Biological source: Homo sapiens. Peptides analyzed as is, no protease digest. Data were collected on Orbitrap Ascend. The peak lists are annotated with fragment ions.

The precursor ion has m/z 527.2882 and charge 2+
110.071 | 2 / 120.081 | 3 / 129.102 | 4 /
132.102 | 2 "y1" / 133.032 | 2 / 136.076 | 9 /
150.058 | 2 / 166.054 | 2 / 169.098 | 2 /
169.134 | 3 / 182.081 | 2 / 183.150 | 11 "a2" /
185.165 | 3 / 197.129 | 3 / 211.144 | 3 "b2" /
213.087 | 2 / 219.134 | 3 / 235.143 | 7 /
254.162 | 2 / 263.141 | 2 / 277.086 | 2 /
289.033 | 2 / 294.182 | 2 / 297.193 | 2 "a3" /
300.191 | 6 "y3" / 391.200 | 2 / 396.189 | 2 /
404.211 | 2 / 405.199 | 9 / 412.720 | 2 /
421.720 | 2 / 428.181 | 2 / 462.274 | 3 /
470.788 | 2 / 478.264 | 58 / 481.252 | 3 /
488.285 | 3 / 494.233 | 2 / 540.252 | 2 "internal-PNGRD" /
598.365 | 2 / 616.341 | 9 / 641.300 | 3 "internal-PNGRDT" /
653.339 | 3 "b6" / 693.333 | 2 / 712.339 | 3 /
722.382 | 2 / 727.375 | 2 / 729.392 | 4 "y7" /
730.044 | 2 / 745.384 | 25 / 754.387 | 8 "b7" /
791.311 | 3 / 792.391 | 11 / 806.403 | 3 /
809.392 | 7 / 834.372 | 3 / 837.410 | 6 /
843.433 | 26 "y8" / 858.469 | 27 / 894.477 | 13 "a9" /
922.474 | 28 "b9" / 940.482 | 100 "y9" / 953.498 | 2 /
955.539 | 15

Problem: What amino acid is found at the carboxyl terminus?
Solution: Leucine or isoleucine (L/I).

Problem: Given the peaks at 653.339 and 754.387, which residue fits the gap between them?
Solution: The two peaks differ by 101.048; this matches threonine (T), residue mass 101.048.

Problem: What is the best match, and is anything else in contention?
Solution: LPNGRDTPAL (very high)
Probable co-eluting peptide: VPLEQERAL (2+), giving 197.13 b2, 488.29 y4, 616.34 y5, 745.38 y6, 858.47 y7